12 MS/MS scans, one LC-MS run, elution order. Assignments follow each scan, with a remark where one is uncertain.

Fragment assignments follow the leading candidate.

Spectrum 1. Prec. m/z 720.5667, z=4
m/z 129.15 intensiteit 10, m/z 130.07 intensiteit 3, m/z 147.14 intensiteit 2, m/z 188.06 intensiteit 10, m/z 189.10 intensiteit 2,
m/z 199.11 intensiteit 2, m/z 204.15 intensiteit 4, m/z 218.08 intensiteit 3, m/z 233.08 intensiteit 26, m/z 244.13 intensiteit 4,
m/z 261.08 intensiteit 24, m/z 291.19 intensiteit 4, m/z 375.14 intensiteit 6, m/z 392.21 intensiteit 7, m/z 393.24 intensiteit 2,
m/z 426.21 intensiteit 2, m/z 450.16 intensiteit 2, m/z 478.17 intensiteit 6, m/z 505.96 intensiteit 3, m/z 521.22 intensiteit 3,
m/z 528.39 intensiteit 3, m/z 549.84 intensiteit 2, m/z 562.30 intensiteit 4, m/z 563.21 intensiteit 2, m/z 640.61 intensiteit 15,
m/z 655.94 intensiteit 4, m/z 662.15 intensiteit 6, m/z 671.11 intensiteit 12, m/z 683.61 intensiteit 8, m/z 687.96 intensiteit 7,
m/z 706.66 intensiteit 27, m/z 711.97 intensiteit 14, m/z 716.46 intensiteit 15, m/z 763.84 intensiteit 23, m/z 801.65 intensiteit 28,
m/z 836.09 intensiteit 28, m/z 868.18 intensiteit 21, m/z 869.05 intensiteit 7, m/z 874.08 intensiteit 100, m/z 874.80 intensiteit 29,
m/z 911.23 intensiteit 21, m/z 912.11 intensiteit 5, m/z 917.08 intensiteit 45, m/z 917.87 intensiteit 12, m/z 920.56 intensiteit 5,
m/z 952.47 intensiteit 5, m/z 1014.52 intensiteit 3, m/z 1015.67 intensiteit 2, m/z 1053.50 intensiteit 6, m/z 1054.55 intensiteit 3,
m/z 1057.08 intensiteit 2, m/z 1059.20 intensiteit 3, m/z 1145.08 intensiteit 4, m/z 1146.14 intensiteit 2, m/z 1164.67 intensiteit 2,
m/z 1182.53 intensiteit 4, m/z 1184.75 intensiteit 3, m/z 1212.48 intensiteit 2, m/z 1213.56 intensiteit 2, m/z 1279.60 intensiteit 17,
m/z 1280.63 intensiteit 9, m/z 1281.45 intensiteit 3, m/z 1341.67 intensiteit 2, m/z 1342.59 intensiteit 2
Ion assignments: 147.14 y1 | 204.15 y2 | 291.19 y3 | 392.21 y4 | 521.22 y5 | 952.47 y9 | 1053.50 y10 | 1182.53 y11 | 1279.60 y12 | 640.61 y12++ | 1059.20 y19++ | 706.66 y19+++ | 1145.08 y21++ | 763.84 y21+++ | 836.09 y23+++ | 874.08 y24+++ | 917.08 y25+++ | 261.08 b2 | 478.17 b4 | 129.15 y1-H2O | 233.08 a2 | 450.16 a4 | 716.46 parent-H2O++++ | 393.24 y4 isotope | 1054.55 y10 isotope | 1280.63 y12 isotope
Proposed peptides:
1) MENCLGDSRHEAEKPETSENTETSGK: 0.99
Modified residues: none; Bonds covered: 15 of 25

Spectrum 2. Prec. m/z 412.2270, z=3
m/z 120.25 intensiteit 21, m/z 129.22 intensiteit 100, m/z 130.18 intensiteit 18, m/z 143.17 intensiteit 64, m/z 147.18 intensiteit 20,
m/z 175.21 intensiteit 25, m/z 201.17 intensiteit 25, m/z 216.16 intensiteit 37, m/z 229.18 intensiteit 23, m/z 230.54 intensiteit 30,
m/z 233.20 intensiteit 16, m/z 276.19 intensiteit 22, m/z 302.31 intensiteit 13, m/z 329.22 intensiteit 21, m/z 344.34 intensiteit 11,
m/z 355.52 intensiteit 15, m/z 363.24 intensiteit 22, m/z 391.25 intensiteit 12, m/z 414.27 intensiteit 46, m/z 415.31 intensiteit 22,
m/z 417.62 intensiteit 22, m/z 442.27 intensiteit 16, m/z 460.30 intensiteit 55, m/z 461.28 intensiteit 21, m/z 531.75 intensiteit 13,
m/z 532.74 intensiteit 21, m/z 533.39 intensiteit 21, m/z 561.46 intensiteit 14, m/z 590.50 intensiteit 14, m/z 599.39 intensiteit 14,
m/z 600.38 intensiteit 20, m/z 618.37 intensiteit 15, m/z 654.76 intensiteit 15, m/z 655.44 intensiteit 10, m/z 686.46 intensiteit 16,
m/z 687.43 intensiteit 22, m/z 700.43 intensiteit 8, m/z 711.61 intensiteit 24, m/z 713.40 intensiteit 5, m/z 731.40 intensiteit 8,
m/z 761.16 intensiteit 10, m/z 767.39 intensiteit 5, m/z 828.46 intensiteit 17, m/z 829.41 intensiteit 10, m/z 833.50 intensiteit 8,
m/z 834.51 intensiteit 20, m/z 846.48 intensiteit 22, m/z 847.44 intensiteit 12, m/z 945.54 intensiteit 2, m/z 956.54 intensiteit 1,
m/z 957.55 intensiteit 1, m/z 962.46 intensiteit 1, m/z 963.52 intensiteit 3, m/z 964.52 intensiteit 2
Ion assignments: no ion series assigned
Proposed peptides: no peptide assigned

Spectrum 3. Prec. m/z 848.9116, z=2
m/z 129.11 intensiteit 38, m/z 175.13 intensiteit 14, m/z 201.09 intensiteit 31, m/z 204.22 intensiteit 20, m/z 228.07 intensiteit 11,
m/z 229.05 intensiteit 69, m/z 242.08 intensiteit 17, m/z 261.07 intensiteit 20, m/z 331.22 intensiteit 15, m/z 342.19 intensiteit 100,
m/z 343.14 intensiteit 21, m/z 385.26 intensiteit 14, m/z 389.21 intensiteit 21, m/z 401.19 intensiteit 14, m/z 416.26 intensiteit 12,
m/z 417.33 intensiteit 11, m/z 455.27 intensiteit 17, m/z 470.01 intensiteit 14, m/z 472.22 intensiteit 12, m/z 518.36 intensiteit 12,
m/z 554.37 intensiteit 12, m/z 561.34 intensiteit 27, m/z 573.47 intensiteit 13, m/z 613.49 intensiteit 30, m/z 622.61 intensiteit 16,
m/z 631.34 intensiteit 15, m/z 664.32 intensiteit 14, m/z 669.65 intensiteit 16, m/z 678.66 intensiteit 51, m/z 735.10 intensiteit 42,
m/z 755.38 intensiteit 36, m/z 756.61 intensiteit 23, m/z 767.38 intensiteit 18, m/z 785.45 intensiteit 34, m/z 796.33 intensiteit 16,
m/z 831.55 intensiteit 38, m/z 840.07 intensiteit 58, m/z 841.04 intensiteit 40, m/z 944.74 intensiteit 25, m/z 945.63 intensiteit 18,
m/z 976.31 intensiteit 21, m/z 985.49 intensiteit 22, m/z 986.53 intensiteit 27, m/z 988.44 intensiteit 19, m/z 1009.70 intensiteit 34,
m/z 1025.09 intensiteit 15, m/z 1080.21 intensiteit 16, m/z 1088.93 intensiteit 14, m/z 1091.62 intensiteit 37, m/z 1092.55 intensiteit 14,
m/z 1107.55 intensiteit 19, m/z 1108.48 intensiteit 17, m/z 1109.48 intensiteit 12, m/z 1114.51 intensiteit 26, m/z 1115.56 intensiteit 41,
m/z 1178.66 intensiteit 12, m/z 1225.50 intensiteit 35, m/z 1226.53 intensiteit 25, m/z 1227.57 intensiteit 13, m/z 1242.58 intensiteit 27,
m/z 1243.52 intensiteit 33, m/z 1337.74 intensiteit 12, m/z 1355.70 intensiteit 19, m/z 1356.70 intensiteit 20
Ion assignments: 204.22 y2 | 389.21 y4 | 561.34 y6 | 755.38 y8 | 985.49 y10 | 1114.51 y11 | 1242.58 y12 | 1355.70 y13 | 678.66 y13++ | 735.10 y14++ | 229.05 b2 | 342.19 b3 | 455.27 b4 | 129.11 y1-H2O | 1225.50 y12-NH3 | 201.09 a2 | 840.07 parent-H2O++ | 1226.53 y12-NH3 isotope | 1356.70 y13 isotope
Proposed peptides:
1) DLLLQEDDGHGDGKGK: 0.99
Modified residues: none; Bonds covered: 9 of 15

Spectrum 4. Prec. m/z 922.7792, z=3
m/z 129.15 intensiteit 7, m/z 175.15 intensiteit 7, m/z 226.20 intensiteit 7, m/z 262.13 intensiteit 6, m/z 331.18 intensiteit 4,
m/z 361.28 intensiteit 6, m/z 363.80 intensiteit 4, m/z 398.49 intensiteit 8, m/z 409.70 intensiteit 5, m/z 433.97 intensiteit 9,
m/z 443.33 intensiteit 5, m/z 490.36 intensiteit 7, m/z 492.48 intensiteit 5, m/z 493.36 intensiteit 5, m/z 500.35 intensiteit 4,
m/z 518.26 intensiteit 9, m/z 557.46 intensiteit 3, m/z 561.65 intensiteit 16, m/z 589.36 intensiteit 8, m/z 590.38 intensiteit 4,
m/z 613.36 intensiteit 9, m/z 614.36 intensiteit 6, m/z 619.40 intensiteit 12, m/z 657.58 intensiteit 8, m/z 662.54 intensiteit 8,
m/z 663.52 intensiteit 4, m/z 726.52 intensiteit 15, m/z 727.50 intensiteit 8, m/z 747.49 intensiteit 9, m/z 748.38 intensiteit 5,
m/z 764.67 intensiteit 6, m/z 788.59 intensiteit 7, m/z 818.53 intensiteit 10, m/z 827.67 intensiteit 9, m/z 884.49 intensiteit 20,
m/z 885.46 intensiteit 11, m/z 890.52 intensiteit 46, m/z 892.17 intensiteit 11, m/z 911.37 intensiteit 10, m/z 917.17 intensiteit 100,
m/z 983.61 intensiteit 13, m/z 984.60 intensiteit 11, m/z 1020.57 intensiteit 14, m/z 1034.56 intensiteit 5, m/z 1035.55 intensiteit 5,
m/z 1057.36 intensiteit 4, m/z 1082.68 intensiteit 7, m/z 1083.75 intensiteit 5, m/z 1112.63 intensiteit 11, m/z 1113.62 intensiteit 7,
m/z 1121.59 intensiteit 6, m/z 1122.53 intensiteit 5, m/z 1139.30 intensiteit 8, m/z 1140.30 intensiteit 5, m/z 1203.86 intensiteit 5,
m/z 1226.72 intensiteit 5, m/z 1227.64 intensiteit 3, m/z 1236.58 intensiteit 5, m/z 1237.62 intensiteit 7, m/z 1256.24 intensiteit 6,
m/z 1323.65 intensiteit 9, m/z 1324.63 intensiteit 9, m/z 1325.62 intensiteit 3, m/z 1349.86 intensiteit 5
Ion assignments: no ion series assigned
Proposed peptides: not identified

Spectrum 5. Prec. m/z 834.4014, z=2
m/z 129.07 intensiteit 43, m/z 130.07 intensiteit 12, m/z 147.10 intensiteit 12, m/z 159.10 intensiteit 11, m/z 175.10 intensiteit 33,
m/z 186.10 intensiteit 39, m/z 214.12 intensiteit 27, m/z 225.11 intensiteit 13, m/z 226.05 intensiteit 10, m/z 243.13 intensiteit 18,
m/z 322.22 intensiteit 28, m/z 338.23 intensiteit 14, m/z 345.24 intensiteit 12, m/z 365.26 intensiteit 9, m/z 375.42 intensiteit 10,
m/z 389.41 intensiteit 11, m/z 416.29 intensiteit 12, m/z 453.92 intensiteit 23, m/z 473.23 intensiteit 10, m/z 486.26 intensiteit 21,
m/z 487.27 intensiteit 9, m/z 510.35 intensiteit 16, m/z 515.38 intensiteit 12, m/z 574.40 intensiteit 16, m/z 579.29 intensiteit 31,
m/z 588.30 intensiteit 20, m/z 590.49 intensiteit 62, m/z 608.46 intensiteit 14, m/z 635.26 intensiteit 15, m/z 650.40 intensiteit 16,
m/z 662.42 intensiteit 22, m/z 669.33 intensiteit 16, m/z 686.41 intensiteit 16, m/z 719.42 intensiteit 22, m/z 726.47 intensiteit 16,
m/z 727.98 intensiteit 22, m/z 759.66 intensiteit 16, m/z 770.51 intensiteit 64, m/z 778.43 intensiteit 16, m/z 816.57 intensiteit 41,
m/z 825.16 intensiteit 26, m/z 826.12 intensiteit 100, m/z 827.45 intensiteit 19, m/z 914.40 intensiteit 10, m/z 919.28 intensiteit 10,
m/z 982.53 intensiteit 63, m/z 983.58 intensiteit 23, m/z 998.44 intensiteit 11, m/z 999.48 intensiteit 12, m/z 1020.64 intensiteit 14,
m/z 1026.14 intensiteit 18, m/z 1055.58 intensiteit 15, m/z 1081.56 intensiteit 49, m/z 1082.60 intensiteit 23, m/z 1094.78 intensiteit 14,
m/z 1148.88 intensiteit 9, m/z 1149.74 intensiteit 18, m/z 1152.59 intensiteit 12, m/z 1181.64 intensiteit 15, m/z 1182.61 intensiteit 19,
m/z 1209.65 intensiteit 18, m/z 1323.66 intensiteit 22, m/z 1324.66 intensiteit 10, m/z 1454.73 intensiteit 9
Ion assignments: 175.10 y1 | 608.46 y5 | 982.53 y8 | 1081.56 y9 | 1209.65 y10 | 1323.66 y11 | 662.42 y11++ | 1454.73 y12 | 727.98 y12++ | 214.12 b2 | 345.24 b3 | 686.41 b6 | 574.40 b10++ | 669.33 b6-NH3 | 186.10 a2 | 983.58 y8 isotope | 1082.60 y9 isotope | 1324.66 y11 isotope
Proposed peptides:
1) NVMNKVNEMSAFQR: 0.90
Modified residues: none; Bonds covered: 8 of 13

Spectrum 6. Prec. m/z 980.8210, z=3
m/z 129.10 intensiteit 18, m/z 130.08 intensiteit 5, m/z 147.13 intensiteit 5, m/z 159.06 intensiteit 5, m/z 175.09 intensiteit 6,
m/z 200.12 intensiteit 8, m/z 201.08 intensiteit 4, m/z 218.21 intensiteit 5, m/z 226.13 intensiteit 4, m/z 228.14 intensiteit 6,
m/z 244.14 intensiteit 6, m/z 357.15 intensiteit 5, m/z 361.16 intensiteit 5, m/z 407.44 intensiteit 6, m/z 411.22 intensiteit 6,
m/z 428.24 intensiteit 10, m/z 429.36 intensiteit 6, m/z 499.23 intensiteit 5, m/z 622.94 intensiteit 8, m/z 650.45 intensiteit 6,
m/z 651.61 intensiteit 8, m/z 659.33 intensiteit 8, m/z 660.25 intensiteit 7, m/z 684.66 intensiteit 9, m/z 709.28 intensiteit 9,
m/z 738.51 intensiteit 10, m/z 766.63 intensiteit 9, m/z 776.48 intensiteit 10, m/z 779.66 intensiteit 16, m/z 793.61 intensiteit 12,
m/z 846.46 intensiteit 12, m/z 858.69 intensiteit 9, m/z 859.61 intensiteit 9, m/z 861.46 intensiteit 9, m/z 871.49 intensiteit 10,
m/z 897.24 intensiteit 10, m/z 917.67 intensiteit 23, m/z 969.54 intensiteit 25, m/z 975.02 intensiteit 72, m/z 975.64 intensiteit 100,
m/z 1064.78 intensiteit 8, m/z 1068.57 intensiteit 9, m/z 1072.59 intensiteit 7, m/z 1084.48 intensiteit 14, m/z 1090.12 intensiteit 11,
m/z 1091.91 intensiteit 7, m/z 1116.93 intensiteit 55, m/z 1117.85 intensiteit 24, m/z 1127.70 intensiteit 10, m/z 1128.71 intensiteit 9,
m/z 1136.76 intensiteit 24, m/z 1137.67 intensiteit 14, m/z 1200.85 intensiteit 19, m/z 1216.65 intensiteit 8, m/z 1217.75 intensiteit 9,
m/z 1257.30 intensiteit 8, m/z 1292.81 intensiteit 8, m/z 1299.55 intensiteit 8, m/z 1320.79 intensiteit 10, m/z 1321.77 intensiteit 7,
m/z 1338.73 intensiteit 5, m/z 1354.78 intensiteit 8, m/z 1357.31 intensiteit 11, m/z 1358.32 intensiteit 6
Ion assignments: 147.13 y1 | 361.16 y3 | 407.44 y7++ | 1299.55 y11 | 650.45 y11++ | 1136.76 y19++ | 1200.85 y20++ | 1257.30 y21++ | 1292.81 y22++ | 1357.31 y23++ | 228.14 b2 | 357.15 b3 | 428.24 b4 | 1064.78 b18++ | 129.10 y1-H2O | 1127.70 y19-H2O++ | 411.22 b4-NH3 | 200.12 a2 | 1216.65 a11 | 975.02 parent-H2O+++ | 975.64 parent-NH3+++
Proposed peptides:
1) QVEALKMENSNLRQELEDNSNHLTK: 0.90
Modified residues: none; Bonds covered: 9 of 24

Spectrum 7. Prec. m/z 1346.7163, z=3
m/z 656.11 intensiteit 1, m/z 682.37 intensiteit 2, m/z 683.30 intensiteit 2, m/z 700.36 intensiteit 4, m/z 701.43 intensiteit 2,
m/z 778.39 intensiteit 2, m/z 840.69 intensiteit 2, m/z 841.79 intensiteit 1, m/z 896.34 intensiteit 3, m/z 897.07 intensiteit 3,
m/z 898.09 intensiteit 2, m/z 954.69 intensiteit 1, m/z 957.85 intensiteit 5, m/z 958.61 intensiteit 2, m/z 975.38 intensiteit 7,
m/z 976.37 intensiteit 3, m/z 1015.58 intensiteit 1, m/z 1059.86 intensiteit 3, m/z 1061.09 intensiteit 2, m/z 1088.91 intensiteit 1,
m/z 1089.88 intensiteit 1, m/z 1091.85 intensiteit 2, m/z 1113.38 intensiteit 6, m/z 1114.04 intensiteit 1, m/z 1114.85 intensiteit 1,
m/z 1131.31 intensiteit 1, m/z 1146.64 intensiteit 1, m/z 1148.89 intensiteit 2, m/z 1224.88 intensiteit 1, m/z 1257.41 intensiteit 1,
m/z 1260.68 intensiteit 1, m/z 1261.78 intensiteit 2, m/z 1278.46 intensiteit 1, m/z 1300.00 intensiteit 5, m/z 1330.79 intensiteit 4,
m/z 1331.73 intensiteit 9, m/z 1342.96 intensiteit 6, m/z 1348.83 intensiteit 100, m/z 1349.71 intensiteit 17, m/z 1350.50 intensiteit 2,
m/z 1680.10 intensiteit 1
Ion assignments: no ion series assigned
Proposed peptides: unassigned

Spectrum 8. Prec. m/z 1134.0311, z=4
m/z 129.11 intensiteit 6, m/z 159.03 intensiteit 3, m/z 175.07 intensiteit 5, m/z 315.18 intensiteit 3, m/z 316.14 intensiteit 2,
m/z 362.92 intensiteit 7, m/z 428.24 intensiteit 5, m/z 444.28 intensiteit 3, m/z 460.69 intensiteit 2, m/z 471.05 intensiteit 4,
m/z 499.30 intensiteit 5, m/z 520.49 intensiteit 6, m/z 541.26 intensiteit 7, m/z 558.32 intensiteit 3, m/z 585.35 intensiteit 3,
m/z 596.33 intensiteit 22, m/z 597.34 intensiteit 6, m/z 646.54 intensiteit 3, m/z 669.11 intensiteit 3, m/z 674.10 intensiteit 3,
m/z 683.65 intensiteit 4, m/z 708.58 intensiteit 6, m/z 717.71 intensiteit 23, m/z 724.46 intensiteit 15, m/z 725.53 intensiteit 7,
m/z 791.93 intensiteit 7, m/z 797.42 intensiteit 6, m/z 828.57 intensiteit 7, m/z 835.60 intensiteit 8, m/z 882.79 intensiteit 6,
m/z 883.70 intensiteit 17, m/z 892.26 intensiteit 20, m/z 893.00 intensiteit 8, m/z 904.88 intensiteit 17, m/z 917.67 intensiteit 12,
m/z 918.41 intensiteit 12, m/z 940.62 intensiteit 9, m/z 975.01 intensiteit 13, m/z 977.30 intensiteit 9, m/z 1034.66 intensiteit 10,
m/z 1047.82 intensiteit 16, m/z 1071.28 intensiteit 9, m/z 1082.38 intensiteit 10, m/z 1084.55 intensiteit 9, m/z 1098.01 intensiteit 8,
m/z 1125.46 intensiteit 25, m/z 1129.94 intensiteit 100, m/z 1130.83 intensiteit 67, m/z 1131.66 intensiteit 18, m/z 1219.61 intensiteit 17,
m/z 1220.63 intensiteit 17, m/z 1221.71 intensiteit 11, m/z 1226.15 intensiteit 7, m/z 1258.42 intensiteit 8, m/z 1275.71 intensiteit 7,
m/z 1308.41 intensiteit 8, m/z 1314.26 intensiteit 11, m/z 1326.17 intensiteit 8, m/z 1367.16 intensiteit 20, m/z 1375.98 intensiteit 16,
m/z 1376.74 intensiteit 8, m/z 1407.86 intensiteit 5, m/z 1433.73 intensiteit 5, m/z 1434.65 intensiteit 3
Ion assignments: no ion series assigned
Proposed peptides: no reliable match

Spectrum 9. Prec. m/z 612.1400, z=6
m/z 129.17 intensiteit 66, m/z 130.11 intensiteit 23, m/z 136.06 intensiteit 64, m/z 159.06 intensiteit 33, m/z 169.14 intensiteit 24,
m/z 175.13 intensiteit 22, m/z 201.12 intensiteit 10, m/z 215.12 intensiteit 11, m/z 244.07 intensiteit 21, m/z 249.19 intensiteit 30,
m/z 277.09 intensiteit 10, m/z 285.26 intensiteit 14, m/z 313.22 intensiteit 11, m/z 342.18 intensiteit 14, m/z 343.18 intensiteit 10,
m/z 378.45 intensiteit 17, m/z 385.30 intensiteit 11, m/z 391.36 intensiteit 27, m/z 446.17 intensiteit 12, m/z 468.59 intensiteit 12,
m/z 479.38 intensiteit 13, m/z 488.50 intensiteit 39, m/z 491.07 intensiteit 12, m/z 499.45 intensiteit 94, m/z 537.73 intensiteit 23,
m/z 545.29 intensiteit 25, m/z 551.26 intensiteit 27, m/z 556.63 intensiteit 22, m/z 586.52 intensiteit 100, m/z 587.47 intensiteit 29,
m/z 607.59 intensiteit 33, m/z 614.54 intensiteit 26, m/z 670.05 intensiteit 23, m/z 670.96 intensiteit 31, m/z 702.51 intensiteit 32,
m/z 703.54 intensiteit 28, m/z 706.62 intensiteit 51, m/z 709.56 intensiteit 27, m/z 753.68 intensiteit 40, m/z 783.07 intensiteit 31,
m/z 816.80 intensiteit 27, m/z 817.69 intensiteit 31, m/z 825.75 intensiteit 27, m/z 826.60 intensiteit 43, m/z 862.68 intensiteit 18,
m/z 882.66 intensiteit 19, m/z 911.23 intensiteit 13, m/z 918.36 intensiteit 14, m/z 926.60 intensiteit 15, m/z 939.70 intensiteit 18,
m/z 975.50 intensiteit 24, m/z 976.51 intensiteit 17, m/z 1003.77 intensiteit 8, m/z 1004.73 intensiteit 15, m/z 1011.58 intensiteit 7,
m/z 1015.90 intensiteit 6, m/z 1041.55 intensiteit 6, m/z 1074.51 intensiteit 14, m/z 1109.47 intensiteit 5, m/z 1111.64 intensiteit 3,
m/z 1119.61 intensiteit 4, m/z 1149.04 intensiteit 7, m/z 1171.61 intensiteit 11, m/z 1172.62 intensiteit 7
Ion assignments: 175.13 y1 | 159.06 y3++ | 446.17 y4 | 918.36 y8 | 975.50 y9 | 1074.51 y10 | 537.73 y10++ | 1171.61 y11 | 586.52 y11++ | 702.51 y22+++ | 882.66 b15++ | 939.70 b17++ | 1119.61 b21++ | 1041.55 b30+++ | 488.50 y9++ or b4 | 911.23 b16++ or y27+++ | 976.51 y9 isotope | 1172.62 y11 isotope
Proposed peptides:
1) LKDMELAHRELLNSLGGESSGGTTPVGSFHTEAAR: 0.99
Modified residues: none; Bonds covered: 12 of 34

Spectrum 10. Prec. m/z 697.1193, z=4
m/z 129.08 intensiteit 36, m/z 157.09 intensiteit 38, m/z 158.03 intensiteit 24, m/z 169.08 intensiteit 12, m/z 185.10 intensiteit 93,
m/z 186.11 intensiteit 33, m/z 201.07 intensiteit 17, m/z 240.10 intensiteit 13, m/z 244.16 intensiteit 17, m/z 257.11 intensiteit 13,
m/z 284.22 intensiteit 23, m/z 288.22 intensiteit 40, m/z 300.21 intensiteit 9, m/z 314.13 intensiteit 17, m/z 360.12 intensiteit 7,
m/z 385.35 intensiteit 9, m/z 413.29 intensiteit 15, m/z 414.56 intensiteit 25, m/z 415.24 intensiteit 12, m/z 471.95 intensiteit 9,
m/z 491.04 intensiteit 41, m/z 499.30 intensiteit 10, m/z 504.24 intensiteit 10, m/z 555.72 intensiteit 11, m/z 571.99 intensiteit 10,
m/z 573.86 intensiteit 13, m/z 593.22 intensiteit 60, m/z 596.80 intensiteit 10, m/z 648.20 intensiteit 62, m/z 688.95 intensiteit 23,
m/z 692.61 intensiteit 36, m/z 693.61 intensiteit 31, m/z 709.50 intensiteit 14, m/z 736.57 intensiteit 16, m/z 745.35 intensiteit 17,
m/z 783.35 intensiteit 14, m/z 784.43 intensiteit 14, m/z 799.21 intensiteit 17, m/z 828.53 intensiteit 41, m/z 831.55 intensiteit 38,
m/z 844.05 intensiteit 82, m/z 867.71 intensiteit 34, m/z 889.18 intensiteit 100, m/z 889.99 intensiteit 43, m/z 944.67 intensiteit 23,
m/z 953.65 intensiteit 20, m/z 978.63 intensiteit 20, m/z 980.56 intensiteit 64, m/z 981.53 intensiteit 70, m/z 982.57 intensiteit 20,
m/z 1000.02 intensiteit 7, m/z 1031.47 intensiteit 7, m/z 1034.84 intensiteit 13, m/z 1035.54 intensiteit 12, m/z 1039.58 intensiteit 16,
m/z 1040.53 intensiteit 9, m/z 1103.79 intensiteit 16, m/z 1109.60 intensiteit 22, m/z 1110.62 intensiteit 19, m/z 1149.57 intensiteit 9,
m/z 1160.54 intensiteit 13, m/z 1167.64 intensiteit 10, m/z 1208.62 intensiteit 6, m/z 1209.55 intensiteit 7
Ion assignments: 1039.58 y9 | 1167.64 y10 | 783.35 y14++ | 978.63 y18++ | 1034.84 y19++ | 1103.79 y20++ | 1160.54 y21++ | 844.05 y23+++ | 867.71 y24+++ | 257.11 b3 | 709.50 b20+++ | 1149.57 y10-H2O | 1208.62 y22-NH3++ | 169.08 b2-NH3 | 240.10 b3-NH3 | 129.08 y1-H2O or b3++ | 692.61 parent-H2O++++ | 1040.53 y9 isotope
Proposed peptides:
1) NAAPILHLSGMDVTVVKTDYEGQAKK: 0.90
Modified residues: none; Bonds covered: 10 of 25

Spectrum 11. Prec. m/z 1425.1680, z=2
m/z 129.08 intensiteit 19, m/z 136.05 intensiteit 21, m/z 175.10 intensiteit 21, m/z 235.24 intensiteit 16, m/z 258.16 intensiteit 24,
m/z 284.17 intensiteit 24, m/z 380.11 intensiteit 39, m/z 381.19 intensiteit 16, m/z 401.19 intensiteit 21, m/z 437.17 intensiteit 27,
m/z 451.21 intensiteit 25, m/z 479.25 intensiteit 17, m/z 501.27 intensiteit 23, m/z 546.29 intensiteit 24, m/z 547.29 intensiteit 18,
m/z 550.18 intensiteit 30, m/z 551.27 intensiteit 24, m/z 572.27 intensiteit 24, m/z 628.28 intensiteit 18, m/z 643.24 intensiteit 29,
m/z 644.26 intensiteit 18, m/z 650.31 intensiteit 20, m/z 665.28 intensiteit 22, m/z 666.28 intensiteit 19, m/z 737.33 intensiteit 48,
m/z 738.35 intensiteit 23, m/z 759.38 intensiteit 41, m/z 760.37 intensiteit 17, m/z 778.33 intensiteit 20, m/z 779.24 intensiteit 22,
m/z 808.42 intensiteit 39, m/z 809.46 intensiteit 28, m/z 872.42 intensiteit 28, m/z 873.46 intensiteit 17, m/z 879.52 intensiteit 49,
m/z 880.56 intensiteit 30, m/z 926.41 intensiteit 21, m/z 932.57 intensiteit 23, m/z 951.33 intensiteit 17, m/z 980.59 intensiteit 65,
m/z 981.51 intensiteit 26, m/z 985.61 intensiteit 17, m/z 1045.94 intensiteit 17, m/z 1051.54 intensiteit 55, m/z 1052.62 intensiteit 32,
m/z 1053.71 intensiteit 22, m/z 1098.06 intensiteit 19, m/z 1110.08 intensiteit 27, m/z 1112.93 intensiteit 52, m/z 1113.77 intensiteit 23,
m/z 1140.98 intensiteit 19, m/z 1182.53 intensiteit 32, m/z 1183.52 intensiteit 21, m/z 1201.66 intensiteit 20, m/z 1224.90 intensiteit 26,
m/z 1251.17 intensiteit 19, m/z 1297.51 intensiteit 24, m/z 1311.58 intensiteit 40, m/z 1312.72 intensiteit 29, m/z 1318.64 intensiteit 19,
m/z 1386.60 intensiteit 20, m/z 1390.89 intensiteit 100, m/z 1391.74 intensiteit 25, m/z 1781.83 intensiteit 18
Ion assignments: no ion series assigned
Proposed peptides: unidentified

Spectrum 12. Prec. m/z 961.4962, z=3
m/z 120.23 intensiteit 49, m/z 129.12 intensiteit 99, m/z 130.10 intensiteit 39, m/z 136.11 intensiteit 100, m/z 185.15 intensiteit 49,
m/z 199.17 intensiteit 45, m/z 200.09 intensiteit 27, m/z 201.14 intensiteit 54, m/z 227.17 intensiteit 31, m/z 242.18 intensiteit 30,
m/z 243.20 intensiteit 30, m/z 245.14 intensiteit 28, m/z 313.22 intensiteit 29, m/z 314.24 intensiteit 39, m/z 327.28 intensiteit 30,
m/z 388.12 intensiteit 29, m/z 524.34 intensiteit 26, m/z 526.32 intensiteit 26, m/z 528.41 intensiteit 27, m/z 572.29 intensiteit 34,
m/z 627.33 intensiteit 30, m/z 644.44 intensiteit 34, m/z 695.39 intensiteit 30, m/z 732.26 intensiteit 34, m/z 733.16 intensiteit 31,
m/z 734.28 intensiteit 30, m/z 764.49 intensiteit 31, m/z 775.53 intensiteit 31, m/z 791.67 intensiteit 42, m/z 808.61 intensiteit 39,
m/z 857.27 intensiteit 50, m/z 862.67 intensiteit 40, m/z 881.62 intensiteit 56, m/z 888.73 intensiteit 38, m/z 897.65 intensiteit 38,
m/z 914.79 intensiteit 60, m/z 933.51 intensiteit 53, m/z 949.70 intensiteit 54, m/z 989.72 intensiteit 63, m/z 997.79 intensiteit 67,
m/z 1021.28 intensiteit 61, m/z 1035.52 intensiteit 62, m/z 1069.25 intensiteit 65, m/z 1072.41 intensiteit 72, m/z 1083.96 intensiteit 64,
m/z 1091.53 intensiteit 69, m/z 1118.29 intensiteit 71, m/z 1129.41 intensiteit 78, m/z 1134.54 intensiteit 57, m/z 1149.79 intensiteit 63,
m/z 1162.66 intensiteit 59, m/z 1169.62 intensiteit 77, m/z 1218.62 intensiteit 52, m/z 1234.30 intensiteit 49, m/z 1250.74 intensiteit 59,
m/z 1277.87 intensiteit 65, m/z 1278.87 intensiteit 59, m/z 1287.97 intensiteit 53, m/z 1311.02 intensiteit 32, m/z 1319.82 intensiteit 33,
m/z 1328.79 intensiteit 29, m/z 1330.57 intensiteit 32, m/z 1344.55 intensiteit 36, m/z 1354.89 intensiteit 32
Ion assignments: no ion series assigned
Proposed peptides: unassigned

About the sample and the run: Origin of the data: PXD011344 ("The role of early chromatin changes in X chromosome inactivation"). Organism(s): Mus musculus. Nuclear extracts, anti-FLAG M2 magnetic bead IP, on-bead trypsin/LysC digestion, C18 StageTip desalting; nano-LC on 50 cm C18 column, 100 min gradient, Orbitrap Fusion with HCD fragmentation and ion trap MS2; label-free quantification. Sample details: strain: TX1072 female embryonic stem cell line or derived clone; material: embryonic stem cell nuclear extract; extract: anti-FLAG immunoprecipitation, on-bead digest. Protein digestion was performed with trypsin. Spectra were recorded on Orbitrap Fusion using HCD fragmentation. Fragment masses are of low resolution, good to about 0.5 m/z.